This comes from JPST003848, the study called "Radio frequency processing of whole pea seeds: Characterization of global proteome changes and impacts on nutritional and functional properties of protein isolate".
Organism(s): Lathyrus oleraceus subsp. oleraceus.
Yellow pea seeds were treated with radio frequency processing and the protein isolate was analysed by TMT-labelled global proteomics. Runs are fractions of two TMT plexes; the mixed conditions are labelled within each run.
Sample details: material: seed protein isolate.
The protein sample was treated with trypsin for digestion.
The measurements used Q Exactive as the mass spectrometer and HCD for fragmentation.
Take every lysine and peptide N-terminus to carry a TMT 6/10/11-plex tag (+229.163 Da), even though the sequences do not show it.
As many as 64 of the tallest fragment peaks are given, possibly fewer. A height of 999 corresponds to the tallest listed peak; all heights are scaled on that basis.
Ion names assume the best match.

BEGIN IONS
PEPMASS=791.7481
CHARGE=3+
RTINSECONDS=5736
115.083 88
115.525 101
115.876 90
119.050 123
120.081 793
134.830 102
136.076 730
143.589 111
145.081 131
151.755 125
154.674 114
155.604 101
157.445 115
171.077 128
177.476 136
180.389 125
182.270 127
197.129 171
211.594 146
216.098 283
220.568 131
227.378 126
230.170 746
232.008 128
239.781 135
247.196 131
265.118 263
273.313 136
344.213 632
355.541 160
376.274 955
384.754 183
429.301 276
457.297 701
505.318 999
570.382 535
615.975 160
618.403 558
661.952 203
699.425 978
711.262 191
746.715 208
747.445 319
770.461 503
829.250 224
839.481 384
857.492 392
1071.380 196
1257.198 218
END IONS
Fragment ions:
- imm F, 120.081
- imm Y, 136.076
- int. NT, 216.098
- cleaved tag, 230.170
- b1, 344.213
- y1, 376.274
- a2, 429.301
- b2, 457.297
- y2, 505.318
- b3, 570.382
- y3, 618.403
- b4, 699.425
- y4, 747.445
- b5, 770.461
- b6-H2O, 839.481
- b6, 857.492
Plausible peptides:
* NILEASFNTDYEEIEK, 0.99
PTMs: only the fixed ones
Calculated mass: 2372.2153 Da
Precursor mass error: +3.0 ppm
Matched intensity: 67%
Cleavages seen: 10 of 15
Observed mass: 2372.222 Da
Stretches of unproven order: F7-E12